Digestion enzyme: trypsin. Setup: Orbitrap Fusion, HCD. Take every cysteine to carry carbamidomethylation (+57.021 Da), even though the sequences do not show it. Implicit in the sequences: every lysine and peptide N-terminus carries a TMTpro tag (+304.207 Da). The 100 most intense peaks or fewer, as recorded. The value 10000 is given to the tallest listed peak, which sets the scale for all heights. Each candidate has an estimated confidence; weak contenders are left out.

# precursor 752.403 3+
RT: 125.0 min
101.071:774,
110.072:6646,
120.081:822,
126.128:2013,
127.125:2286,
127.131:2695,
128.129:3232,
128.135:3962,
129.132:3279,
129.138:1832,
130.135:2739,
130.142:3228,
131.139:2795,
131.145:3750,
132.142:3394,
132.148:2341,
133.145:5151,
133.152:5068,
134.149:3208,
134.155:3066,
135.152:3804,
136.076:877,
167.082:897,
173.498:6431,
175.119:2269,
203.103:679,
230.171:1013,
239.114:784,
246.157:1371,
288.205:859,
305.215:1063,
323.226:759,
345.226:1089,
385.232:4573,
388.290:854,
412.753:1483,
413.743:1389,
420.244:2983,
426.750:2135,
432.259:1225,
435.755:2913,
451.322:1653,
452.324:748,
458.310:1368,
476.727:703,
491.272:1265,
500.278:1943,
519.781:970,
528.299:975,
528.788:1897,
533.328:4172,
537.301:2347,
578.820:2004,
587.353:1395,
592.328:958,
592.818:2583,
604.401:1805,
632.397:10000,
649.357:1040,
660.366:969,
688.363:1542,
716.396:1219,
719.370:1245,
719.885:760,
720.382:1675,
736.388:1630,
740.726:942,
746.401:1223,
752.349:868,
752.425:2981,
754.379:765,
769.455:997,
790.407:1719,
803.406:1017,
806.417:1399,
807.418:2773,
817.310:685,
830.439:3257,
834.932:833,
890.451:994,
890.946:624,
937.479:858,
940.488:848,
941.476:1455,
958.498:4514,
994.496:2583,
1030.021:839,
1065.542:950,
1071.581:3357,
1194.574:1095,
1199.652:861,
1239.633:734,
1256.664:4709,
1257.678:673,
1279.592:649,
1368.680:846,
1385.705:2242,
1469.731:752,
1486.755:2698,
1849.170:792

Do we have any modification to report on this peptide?
No reportable modification.

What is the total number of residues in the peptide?
Its length is 17 residues.

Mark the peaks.
b3 (632.397), Imm-H (110.072), reporter (133.145), reporter (133.152), y11 (1256.664), b4++ (385.232), y8 (958.498), b2 (533.328), reporter (128.135), reporter (135.152), reporter (131.145), reporter (132.142), y9 (1071.581), reporter (129.132), y7 (830.439), reporter (128.129), reporter (130.142), reporter (134.149), reporter (134.155), b1 (420.244), b5++ (435.755), reporter (131.139), reporter (130.135), y13 (1486.755), reporter (127.131), b8++ (592.818), reporter (132.148), reporter (127.125), y1 (175.119), y12 (1385.705), b5-H2O++ (426.750), reporter (126.128), b6++ (500.278), b7++ (528.788), reporter (129.138), a3 (604.401), y8-NH3 (941.476), y5 (587.353), y2 (246.157), y4 (458.310), b6-H2O++ (491.272), parent-H2O+++ (746.401), y6 (716.396), y3 (345.226), cleaved tag (305.215), b9++ (649.357), y14-H2O++ (803.406), b4 (769.455), b13-H2O++ (890.451), b7-H2O++ (519.781), y10 (1199.652), y8-H2O (940.488), y12-NH3 (1368.680), b12++ (834.932), HT internal (239.114), Imm-Q (101.071), y13-NH3 (1469.731), y11-NH3 (1239.633), y11 13C (1257.678), b13-H2O++ 13C (890.946)

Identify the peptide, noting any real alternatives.
DLVHTEGQLQNEEIVAR, probability 99%
Probably mixed in: SSQEAPSAEAGFATADLSGR, 3+, precursor 752.71. Ions: y4 (432.259), y7 (719.370), y8 (790.407), b5 (807.418), y9 (937.479), y10 (994.496), y11 (1065.542), y12 (1194.574)